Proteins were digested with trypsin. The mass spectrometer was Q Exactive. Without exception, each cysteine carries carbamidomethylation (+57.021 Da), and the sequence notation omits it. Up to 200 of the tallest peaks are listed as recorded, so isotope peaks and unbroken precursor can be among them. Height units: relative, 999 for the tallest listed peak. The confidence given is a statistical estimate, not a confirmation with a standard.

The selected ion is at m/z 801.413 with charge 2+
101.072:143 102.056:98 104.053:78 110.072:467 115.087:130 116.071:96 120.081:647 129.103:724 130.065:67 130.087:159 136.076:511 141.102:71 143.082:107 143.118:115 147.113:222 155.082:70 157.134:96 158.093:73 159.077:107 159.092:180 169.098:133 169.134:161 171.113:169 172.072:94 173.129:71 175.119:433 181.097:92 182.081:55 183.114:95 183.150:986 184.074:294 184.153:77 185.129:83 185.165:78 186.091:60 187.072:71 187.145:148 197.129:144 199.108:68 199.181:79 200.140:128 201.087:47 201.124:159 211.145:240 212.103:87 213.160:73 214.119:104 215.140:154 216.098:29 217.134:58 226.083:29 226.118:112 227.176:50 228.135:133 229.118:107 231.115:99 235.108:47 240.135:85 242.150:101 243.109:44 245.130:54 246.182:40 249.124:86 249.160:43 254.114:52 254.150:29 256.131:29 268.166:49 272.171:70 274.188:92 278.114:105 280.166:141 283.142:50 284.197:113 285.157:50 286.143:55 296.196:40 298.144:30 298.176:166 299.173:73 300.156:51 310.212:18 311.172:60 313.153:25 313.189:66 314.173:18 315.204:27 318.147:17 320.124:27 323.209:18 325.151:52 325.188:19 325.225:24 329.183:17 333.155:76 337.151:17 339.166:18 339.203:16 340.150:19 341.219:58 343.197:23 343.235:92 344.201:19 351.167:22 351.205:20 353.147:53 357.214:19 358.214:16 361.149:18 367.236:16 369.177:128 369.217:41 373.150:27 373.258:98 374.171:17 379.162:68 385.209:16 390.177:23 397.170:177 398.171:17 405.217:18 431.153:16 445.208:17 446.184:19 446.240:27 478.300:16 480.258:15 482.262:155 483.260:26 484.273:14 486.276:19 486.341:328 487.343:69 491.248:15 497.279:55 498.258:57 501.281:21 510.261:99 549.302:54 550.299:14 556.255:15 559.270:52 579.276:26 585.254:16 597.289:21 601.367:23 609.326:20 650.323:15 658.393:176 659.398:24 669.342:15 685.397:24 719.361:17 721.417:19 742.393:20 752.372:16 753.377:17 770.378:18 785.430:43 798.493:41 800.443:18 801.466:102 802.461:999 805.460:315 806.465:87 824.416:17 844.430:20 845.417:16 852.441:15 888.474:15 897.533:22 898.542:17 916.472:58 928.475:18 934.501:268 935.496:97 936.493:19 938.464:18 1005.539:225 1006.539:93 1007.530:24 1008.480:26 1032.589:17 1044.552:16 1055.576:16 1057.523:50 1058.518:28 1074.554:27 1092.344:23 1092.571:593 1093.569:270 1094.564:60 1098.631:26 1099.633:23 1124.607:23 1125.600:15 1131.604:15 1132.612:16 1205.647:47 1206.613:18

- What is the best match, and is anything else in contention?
  (-17.03)-QSTPISAEFGDLVVR
P(correct): 98%

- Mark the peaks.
  imm Q: 101.072
imm E: 102.056
imm F: 120.081
y1-NH3: 158.093
y1: 175.119
y2: 274.188
int(PIS-H2O): 280.166
int(STP): 286.143
int(PIS): 298.176
int(FGD): 320.124
a4: 369.177
int(PISA): 369.217
y3: 373.258
b4-H2O: 379.162
int(GDLV): 385.209
b4: 397.170
b4 M+1: 398.171
a5: 482.262
y4: 486.341
y4 M+1: 487.343
int(PISAE): 498.258
b5: 510.261
b6-H2O: 579.276
b6: 597.289
y5: 601.367
b7-H2O: 650.323
y6: 658.393
y6 M+1: 659.398
y7: 805.460
y7 M+1: 806.465
y8: 934.501
y8 M+1: 935.496
y8 M+2: 936.493
y9: 1005.539
y9 M+1: 1006.539
y10-H2O: 1074.554
y10: 1092.571
y10 M+1: 1093.569
y10 M+2: 1094.564
y11: 1205.647

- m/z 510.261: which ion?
  The ion at m/z 510.261 is b5, corresponding to the first 5 residues (QSTPI), charge 1+.

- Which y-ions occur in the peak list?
  y1, y2, y3, y4, y5, y6, y7, y8, y9, y10 and y11.